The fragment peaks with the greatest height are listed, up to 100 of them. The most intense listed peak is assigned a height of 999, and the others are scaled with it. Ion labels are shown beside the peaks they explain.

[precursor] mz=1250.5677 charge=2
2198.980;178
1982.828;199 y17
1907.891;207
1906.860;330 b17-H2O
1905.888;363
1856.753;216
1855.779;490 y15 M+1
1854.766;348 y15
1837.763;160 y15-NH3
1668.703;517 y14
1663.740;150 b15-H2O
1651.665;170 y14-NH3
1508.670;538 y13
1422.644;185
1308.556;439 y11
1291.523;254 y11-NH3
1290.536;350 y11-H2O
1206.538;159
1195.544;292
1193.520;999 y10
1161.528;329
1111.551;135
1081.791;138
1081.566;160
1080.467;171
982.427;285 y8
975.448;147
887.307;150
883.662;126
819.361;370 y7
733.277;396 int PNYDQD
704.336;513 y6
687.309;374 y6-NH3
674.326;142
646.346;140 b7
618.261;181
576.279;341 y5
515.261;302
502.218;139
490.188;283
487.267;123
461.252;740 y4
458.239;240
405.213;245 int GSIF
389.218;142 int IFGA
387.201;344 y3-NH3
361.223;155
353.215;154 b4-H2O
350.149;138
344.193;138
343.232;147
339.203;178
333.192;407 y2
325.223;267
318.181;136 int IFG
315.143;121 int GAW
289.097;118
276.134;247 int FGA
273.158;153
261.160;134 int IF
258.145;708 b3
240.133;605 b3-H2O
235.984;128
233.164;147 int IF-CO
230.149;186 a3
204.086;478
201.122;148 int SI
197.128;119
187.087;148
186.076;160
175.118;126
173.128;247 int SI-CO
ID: IGSIFGAWC(+57.02)SLS(+27.99)PNYDQDGAWK
Confidence: strong
Chemical formula: C113H158N28O35S
Mass error: +1.7 ppm
Bonds covered: 13 of 21
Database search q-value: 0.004
Precursor neutral mass: 2499.121 Da
Order not shown by the fragments: I1-S3, I4-F5, G6-A7, S10-L11, P13-N14, G19-A20, W21-K22

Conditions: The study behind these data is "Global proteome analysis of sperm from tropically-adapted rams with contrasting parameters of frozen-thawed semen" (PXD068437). The sample was sourced from Ovis aries. Experimental condition: strain: hair sheep. Digestion protease: trypsin. Note that the instrument was Q Exactive Plus.